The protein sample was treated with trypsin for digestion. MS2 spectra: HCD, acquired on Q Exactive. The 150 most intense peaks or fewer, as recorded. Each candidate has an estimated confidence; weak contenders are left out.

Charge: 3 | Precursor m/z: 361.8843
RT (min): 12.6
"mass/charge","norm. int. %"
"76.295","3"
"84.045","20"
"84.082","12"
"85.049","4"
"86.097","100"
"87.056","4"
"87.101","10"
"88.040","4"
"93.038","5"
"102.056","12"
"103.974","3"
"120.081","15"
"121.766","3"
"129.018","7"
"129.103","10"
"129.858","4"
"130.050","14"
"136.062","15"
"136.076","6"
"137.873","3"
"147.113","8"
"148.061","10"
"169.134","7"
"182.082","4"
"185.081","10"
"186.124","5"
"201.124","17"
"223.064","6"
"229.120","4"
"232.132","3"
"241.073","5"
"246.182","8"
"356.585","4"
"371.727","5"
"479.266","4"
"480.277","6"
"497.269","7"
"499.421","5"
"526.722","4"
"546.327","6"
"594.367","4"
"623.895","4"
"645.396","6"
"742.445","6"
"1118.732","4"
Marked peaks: 147.113 -> y1 +K, 246.182 -> y2 +V, 546.327 -> y5 +GKD, 645.396 -> y6 +V, 742.445 -> y7 +P, 371.727 -> y7^2, 229.120 -> b2 +LD, 129.103 -> y1-H2O, 201.124 -> a2, 186.124 -> int. GK, 497.269 -> int. PVGKD, 84.082 -> imm K-NH3, 86.097 -> imm L/I, 88.040 -> imm D, 87.101 -> imm L/I 13C
Rank 1: LDLPVGKDVK (confidence 95%)
Precursor mass error: -2.3 ppm | Matched intensity: 51% | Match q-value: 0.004 | Measured neutral mass: 1082.631 Da | Order taken from the database: L1-D2, G6-D8